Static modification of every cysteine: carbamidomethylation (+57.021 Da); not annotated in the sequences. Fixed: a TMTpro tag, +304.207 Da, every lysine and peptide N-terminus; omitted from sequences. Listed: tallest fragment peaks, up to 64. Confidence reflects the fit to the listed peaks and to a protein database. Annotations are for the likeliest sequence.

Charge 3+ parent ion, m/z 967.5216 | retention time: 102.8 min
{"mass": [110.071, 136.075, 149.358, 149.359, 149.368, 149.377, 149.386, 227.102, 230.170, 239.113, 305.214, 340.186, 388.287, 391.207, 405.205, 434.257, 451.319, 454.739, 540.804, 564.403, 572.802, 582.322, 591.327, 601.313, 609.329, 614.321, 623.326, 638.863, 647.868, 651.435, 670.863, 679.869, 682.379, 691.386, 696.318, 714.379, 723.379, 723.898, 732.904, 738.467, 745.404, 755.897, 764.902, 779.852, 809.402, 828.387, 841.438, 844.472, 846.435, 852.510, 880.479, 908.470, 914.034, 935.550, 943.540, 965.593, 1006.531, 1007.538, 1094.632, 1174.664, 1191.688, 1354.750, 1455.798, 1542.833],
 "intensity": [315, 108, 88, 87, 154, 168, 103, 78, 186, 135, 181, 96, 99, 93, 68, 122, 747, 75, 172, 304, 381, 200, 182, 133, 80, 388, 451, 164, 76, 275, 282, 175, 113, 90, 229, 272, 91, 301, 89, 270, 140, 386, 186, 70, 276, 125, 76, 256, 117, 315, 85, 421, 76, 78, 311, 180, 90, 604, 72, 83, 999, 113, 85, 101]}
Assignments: 110.071 immonium H, 136.075 immonium Y, 227.102 internal PE, 239.113 internal HT, 305.214 whole tag, 340.186 internal PEL, 434.257 b1, 451.319 y1, 564.403 y2, 572.802 b7++, 614.321 b8-H2O++, 623.326 b8++, 651.435 y3, 670.863 b9-H2O++, 679.869 b9++, 696.318 b3, 714.379 b10-H2O++, 723.379 b10++, 738.467 y4, 745.404 b4-CH4SO, 764.902 b11-H2O++, 809.402 b4, 844.472 b5-CH4SO, 846.435 b12-H2O++, 852.510 y5, 880.479 a5, 908.470 b5, 943.540 b6-CH4SO, 965.593 y6, 1007.538 b6, 1094.632 y7, 1174.664 y8-NH3, 1191.688 y8, 1354.750 y9, 1455.798 y10, 1542.833 y11
Possible identities: {"EM(ox)DIVVHTLSTYPELNSSIK": "99%"}
PTMs: oxidation on M2 | Error: -2.4 ppm | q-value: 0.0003 | Protein match: Vacuolar protein sorting-associated protein 26B (VPS26B, Q4G0F5) | Position in protein: 144-163 | Species: Homo sapiens

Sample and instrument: The sample was sourced from Homo sapiens. Conditions of this sample: strain: GSC456; material: glioblastoma stem cells; health: glioblastoma; fraction: 04. Enzyme used for proteolysis: trypsin. Setup: Orbitrap Fusion Lumos, HCD.